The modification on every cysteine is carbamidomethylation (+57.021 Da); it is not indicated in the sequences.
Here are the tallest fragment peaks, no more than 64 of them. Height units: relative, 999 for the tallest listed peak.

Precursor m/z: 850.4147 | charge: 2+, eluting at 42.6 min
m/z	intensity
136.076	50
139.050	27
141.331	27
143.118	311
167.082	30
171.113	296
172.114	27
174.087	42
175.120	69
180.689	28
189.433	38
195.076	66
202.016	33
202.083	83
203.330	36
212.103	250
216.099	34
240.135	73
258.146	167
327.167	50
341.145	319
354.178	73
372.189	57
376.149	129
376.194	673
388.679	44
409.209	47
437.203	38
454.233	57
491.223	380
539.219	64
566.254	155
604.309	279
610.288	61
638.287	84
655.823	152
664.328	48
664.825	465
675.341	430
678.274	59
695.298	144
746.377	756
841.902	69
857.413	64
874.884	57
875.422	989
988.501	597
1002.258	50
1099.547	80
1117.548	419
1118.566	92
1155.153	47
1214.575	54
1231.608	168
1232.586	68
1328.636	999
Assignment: GLSNPNELQ[+0.9840]AAIDSNR (confidence 99%)
Modifications: deamidation on Q9; Chemical formula: C69H114N22O28; Theoretical neutral mass: 1698.8173 Da; Error: -1.4 ppm; Explained intensity: 87%; Organism: Homo sapiens; Stretches of unproven order: G1-L2, S14-N15
Marked peaks:
a2: 143.118
b2: 171.113
SN-CO internal: 174.087
y1: 175.120
SN internal: 202.083
NP internal: 212.103
b3-H2O: 240.135
b3: 258.146
PNE internal: 341.145
b4-H2O: 354.178
b4: 372.189
y3: 376.194
PNEL internal: 454.233
y4: 491.223
b6-NH3: 566.254
y5: 604.309
y12-H2O^2: 655.823
y12^2: 664.825
y6: 675.341
b7-NH3: 695.298
y7: 746.377
parent-NH3^2: 841.902
y8-H2O: 857.413
y8: 875.422
y9: 988.501
y10-H2O: 1099.547
y10: 1117.548
y11-NH3: 1214.575
y11: 1231.608
y12: 1328.636

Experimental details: Source species: Homo sapiens. Proteolysis was carried out with trypsin. The fragmentation method was HCD.